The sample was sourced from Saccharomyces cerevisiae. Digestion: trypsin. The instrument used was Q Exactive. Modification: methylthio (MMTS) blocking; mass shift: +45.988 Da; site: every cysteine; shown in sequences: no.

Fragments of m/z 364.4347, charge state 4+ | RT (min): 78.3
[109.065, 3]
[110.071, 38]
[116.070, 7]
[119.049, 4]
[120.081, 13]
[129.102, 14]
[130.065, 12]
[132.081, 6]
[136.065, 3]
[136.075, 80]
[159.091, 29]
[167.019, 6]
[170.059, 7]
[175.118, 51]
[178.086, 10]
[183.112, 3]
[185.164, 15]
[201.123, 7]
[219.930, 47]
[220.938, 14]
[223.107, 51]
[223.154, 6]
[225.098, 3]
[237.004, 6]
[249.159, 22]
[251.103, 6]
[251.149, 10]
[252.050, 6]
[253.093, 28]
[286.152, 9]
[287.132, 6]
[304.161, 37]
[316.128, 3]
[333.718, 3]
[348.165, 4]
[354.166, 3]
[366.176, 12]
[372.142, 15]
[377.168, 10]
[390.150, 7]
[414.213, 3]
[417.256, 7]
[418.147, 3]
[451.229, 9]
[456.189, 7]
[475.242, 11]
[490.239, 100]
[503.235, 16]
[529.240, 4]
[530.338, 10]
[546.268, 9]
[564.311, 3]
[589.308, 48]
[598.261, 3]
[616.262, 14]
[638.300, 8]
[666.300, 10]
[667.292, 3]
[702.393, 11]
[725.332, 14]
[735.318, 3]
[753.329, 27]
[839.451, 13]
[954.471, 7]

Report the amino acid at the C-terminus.
Arginine (R).

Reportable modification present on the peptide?
No, there is none to report.

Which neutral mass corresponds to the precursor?
A neutral mass of 1453.710 Da follows from (m/z − 1.00728) × 4.

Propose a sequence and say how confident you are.
SYLHDHIVWER
Assignment confidence: 0.99
Alternative assignments: nothing close

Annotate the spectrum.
[(110.071, "imm(H)"), (136.075, "imm(Y)"), (159.091, "imm(W)"), (175.118, "y1"), (223.107, "a2"), (223.154, "LH-CO internal"), (225.098, "HD-CO internal"), (251.103, "b2"), (251.149, "LH internal"), (253.093, "HD internal"), (286.152, "y2-H2O"), (287.132, "y2-NH3"), (304.161, "y2"), (316.128, "WE internal"), (366.176, "LHD internal"), (377.168, "b6++"), (390.150, "HDH internal"), (414.213, "YLH internal"), (490.239, "y3"), (503.235, "LHDH internal"), (529.240, "YLHD internal"), (546.268, "y8++"), (589.308, "y4"), (598.261, "b5-H2O"), (702.393, "y5"), (725.332, "a6"), (735.318, "b6-H2O"), (753.329, "b6"), (839.451, "y6"), (954.471, "y7")]

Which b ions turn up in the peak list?
b2 and b6.

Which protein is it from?
Inorganic phosphate transporter PHO87 (PHO87, P25360), residues 383 to 393; number of other genes with the same peptide: 1.

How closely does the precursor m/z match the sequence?
The expected m/z is 364.4348, making the error -0.4 ppm.